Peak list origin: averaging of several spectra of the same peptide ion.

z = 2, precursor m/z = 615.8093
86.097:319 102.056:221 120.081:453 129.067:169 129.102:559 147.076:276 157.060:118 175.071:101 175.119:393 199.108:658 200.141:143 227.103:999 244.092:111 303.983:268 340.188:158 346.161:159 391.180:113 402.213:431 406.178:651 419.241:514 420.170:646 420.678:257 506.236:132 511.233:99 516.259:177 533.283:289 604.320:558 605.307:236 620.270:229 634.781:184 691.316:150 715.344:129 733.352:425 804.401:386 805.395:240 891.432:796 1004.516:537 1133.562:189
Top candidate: PELSAEANPFR
Confidence: 99%
Protein match: Z-ring associated protein G (zapG, P0ADW3) | Position in protein: 86-96 | Protein's organism: Escherichia coli | Order taken from the database: A5-E6, P9-F10
Fragment ions:
imm. L/I	86.10
imm. E	102.06
imm. F	120.08
y1+	175.12
a2+	199.11
b2+	227.10
b3+	340.19
y3-NH3+	402.21
y3+	419.24
y4-NH3+	516.26
y4+	533.28
y5+	604.32
y7+	804.40
y7+ isotope	805.40
y8+	891.43
y9+	1004.52
y10+	1133.56

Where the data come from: The sample was taken from Escherichia coli. Fragmentation method: HCD.